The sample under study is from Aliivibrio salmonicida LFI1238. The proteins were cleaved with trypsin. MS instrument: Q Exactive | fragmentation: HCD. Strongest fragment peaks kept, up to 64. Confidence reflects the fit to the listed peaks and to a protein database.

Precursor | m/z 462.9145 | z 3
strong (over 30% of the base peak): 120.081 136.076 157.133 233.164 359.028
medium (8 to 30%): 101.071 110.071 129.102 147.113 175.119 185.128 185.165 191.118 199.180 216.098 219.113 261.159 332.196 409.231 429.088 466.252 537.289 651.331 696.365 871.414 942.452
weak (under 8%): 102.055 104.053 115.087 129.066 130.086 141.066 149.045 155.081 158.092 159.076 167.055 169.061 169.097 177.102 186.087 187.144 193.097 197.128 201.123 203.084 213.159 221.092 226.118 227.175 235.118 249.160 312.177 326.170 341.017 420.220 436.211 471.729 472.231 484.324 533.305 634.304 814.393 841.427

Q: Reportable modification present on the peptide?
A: No reportable modification.

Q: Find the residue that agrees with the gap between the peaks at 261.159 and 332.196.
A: A residue mass of 71.037, that of alanine (A), matches the observed gap of 71.037.

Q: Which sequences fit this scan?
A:
1) IFALAGYNAGPHR [0.99]

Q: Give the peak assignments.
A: 175.119 y1 | 312.177 y2 | 409.231 y3 | 466.252 y4 | 537.289 y5 | 651.331 y6 | 326.170 y6^2 | 814.393 y7 | 871.414 y8 | 436.211 y8^2 | 942.452 y9 | 471.729 y9^2 | 261.159 b2 | 332.196 b3 | 158.092 y1-17 | 634.304 y6-17 | 233.164 a2 | 101.071 AG-28 internal | 129.066 AG internal | 155.081 GP internal | 157.133 AL-28 internal | 185.128 AL internal | 186.087 NA internal | 191.118 FA-28 internal | 193.097 GY-28 internal | 219.113 FA internal | 221.092 GY internal | 226.118 AGP internal | 235.118 PH internal | 110.071 immonium H | 120.081 immonium F | 136.076 immonium Y | 472.231 y9^2+i

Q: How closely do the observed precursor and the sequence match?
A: The mass error is +0.9 ppm, as the calculated m/z is 462.9141.

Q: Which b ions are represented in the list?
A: b2 and b3.